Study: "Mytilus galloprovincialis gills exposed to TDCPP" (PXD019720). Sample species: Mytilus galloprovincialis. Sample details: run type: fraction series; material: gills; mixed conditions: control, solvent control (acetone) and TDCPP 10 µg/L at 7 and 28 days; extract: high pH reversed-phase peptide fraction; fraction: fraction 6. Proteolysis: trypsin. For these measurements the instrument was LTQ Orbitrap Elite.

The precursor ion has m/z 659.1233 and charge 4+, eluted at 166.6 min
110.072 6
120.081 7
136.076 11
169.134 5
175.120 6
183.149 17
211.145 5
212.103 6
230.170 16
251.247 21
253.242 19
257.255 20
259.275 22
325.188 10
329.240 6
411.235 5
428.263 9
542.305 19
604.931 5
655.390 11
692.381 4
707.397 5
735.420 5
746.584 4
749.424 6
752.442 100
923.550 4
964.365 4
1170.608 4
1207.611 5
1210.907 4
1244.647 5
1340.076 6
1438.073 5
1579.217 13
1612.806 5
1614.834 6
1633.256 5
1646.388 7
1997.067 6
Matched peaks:
175.120 → y1+ +R
428.263 → y4+ +PVG
542.305 → y5+ +N
655.390 → y6+ +L
752.442 → y7+ +P
329.240 → b1+ +[TMT6plex]-V
692.381 → b4+ +SFE
749.424 → b9++
411.235 → y4-NH3+
735.420 → y7-NH3+
183.149 → int LP-CO
211.145 → int LP
212.103 → int NP
325.188 → int PLN
707.397 → int EGK[TMT6plex]Y
120.081 → immonium F
136.076 → immonium Y
230.170 → whole tag
Candidate: [TMT6plex]-VSFEGK[TMT6plex]YEVVDGLPLNPVGR [probable, 90%]
Calculated mass: 2632.4630 Da; Intensity explained: 58%; Bonds covered: 8 of 19; From protein: ADP-ribose pyrophosphatase (MGAL_10B033370, A0A8B6BNP6); Organism: Mytilus galloprovincialis